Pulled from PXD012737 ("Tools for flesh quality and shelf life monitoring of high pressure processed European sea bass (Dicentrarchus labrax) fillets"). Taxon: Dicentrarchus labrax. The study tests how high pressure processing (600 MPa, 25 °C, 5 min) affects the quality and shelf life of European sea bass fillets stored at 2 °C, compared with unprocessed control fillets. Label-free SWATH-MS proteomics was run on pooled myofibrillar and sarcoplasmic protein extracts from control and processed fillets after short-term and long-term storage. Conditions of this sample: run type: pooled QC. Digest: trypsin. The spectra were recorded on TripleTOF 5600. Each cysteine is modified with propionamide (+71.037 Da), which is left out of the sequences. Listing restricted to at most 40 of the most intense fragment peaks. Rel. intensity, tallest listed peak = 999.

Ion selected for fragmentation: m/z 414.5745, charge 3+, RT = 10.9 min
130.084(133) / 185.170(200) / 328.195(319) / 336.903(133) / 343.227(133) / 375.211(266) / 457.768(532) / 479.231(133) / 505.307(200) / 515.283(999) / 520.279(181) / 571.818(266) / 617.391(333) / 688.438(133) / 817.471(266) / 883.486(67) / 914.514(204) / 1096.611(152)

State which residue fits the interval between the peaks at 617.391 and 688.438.
Taking the difference yields 71.047, in agreement with alanine (A), residue mass 71.037.

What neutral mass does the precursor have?
It is 1240.702 Da, since (m/z − 1.00728) × 3 gives that value.

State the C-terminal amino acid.
Lysine, K.

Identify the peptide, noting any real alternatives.
VLDPEATGAIKK (99%)

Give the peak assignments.
y6 at 617.391 | y7 at 688.438 | y8 at 817.471 | y9 at 914.514 | y9++ at 457.768 | y10++ at 515.283 | y11++ at 571.818 | y1-NH3 at 130.084

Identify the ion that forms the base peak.
Ion y10++ is the peak at m/z 515.283: the last 10 residues (DPEATGAIKK), charge 2+.

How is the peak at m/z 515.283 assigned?
Ion y10++ is the peak at m/z 515.283: the last 10 residues (DPEATGAIKK), charge 2+.

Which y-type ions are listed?
y6, y7, y8, y9, y10 and y11.